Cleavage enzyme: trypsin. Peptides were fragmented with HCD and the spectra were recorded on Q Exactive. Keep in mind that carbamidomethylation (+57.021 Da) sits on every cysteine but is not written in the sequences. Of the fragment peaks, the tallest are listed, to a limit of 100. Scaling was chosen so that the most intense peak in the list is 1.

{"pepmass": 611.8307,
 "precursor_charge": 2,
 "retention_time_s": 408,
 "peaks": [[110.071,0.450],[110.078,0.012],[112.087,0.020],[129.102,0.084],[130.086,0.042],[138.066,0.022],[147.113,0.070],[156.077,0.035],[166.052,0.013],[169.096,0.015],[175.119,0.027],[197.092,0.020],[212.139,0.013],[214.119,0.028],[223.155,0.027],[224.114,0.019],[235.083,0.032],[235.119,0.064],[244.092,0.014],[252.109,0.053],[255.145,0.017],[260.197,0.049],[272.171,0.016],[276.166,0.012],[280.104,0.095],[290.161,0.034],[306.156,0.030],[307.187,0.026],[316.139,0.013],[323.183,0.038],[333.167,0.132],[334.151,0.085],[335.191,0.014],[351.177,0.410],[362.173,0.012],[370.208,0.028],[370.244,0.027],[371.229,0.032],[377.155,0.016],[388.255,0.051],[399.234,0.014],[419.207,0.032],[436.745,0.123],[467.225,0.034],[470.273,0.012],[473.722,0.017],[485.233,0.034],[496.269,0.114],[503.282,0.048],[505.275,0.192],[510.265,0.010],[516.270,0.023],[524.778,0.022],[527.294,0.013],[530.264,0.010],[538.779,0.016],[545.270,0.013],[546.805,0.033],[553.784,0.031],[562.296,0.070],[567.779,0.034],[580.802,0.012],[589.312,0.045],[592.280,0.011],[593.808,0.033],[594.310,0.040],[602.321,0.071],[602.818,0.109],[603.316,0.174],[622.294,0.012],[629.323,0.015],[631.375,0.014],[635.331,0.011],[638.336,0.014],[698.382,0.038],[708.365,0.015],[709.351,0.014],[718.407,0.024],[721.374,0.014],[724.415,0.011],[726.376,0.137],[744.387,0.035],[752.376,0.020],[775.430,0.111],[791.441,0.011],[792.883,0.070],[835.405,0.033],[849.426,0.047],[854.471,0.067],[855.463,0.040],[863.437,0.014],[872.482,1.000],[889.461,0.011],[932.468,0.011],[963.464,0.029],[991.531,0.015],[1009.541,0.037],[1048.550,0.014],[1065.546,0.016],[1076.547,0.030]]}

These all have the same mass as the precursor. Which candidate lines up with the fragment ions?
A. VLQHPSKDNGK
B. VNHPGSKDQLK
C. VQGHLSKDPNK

Option B. Compare the matched b and y ions: 5 for A, 19 for B and 4 for C.

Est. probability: 99%
Annotation:
* 110.071 = imm(H)
* 129.102 = y1-H2O
* 130.086 = y1-NH3
* 147.113 = y1
* 197.092 = b2-NH3
* 214.119 = b2
* 224.114 = NH-CO internal
* 235.119 = HP internal
* 244.092 = DQ internal
* 252.109 = NH internal
* 260.197 = y2
* 307.187 = y5-H2O++
* 323.183 = a3
* 333.167 = b3-H2O
* 334.151 = b3-NH3
* 351.177 = b3
* 370.208 = PGSK internal
* 370.244 = y3-H2O
* 371.229 = y3-NH3
* 388.255 = y3
* 436.745 = y8++
* 473.722 = b9-NH3++
* 485.233 = PGSKD internal
* 496.269 = y9-H2O++
* 503.282 = y4
* 505.275 = y9++
* 530.264 = b10-NH3++
* 538.779 = b10++
* 553.784 = y10-NH3++
* 562.296 = y10++
* 592.280 = b6
* 603.316 = p-NH3++
* 631.375 = y5
* 718.407 = y6
* 775.430 = y7
* 835.405 = b8
* 854.471 = y8-H2O
* 855.463 = y8-NH3
* 872.482 = y8
* 963.464 = b9
* 991.531 = y9-H2O
* 1009.541 = y9
* 1048.550 = a10
* 1076.547 = b10